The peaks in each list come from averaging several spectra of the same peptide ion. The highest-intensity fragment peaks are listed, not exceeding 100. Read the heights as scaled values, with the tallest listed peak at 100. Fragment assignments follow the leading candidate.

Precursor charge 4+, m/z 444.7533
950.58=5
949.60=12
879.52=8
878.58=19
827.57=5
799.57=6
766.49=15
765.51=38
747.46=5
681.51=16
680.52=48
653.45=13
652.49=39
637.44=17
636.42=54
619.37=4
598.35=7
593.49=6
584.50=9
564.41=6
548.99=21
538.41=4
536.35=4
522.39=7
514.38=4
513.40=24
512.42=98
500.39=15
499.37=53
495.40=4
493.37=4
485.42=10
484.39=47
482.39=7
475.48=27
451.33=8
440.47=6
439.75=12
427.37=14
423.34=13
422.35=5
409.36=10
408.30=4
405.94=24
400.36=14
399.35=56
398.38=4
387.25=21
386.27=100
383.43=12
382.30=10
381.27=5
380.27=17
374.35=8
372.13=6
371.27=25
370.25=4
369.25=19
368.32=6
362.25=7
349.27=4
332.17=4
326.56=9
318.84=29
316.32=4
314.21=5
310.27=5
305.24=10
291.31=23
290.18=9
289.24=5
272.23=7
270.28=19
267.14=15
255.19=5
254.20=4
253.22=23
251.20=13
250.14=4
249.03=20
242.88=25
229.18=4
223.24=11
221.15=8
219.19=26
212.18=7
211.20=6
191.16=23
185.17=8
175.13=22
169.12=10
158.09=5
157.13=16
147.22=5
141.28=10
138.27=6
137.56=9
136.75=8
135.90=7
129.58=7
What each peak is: 175.13 -> y1; 253.22 -> b2-NH3; 270.28 -> b2; 272.23 -> y2-NH3; 289.24 -> y2; 305.24 -> b5(2+); 318.84 -> y5(2+); 368.32 -> y3-H2O; 369.25 -> y3-NH3; 370.25 -> y3-NH3 M+1; 371.27 -> a3; 382.30 -> b3-NH3; 383.43 -> y6(2+); 386.27 -> y3; 387.25 -> y3 M+1; 399.35 -> b3; 400.36 -> b3 M+1; 439.75 -> y7(2+); 475.48 -> y8(2+); 482.39 -> y4-NH3; 484.39 -> a4; 495.40 -> b4-NH3; 499.37 -> y4; 500.39 -> y4 M+1; 512.42 -> b4; 513.40 -> b4 M+1; 548.99 -> y9(2+); 584.50 -> y10(2+); 619.37 -> y5-NH3; 636.42 -> y5; 637.44 -> y5 M+1; 652.49 -> a6; 680.52 -> b6; 681.51 -> b6 M+1; 747.46 -> y6-H2O; 765.51 -> y6; 766.49 -> y6 M+1; 827.57 -> b7; 878.58 -> y7; 879.52 -> y7 M+1; 949.60 -> y8; 950.58 -> y8 M+1
Best hit: LRELPAFALEHLPNR
Confidence: 99%
Elemental formula: C81H130N24O21
Monoisotopic mass: 1774.9842 Da
Residues whose order the peaks leave open: L1-R2

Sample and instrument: The origin of the sample is Zea mays. Fragmentation method: HCD. Fragment tolerance: 0.5 m/z.